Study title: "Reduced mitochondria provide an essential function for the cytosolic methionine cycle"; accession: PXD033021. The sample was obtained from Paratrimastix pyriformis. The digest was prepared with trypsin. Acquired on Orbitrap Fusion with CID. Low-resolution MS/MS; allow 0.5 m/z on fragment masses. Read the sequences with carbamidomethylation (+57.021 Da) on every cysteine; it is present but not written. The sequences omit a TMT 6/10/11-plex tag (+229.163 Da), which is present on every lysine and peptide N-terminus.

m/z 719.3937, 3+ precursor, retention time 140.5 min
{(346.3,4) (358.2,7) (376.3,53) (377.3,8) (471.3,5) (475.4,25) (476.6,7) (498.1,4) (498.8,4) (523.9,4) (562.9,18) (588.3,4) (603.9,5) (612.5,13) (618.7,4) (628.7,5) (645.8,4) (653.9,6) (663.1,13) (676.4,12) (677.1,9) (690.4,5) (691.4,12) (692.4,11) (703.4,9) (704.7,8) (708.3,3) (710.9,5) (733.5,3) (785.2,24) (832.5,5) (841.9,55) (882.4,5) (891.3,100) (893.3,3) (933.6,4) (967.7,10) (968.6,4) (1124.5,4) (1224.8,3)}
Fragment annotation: y(1) 376.3 | y(2) 475.4 | y(3) 588.3 | y(4) 703.4 | y(5) 832.5 | y(6) 933.6 | b(10) 1124.5 | b(10) 2+ 562.9 | b(11) 2+ 612.5 | b(12) 2+ 663.1 | b(14) 2+ 785.2 | b(15) 2+ 841.9 | b(16) 2+ 891.3 | y(1)-H2O 358.2 | b(12)-H2O 2+ 653.9 | y(1) iso1 377.3 | y(2) iso1 476.6
Possible peptides: {"GGFAGASFAEVTEDLVK": 0.99}
Formula: C92[13C]8H156N20[15N]2O30
Mass error: +1.2 ppm
Share of listed intensity explained: 73%
Bond coverage: 7 of 16
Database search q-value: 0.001
Protein: Narbonolide/10-deoxymethynolide synthase PikA1 (PAPYR_8948, A0ABQ8U9J5)
Taxon: Paratrimastix pyriformis
Observed mass: 2155.159 Da